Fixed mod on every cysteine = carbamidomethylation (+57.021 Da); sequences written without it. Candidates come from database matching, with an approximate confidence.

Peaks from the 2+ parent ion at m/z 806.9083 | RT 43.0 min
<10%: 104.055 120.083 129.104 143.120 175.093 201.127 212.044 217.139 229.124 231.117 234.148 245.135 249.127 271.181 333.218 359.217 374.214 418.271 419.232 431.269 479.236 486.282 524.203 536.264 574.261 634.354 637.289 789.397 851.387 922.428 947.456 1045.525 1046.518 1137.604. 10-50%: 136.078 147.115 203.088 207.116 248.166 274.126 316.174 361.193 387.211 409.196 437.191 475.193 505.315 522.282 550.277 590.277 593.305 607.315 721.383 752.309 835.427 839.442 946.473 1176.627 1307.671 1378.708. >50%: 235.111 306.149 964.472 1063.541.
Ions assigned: 147.12 -> y1 +K; 248.17 -> y2 +T; 418.27 -> y4 +GI; 634.35 -> y6 +ES; 721.38 -> y7 +S; 361.19 -> y7^2+; 835.43 -> y8 +N; 964.47 -> y9 +E; 1063.54 -> y10 +V; 1176.63 -> y11 +I; 1307.67 -> y12 +M; 1378.71 -> y13 +A; 235.11 -> b2 +YA; 306.15 -> b3 +A; 437.19 -> b4 +M; 550.28 -> b5 +I; 129.10 -> y1-H2O; 1045.53 -> y10-H2O; 1046.52 -> y10-NH3; 207.12 -> a2; 409.20 -> a4; 522.28 -> a5; 175.09 -> int. AM-CO; 201.13 -> int. VE-CO; 203.09 -> int. AM; 217.14 -> int. MI-CO; 229.12 -> int. VE; 245.14 -> int. MI; 274.13 -> int. AAM; 316.17 -> int. AMI; 387.21 -> int. AAMI; 104.06 -> M immonium; 136.08 -> Y immonium
Sequence: YAAMIVENSESGITK (99%)
PTMs: none
Chemical formula: C69H113N17O25S
Theoretical neutral mass: 1611.7814 Da
Intensity explained: 72%
Bonds covered: 11 of 14
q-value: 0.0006
From protein: Glycosyl transferase family 1 domain-containing protein (CNY62_04685, A0A1D2LXV5)
Observed mass: 1611.802 Da
Order taken from the database: Y1-A2, E10-S11, G12-I13

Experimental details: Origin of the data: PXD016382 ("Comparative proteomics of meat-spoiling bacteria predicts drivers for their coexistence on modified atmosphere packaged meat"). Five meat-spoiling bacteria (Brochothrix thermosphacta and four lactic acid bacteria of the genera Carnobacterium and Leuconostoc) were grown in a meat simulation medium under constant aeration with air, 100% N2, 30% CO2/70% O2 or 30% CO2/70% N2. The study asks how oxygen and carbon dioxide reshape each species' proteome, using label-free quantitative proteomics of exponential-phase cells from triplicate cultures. Peptides were produced with trypsin as the protease. These are HCD spectra acquired on Q Exactive HF-X.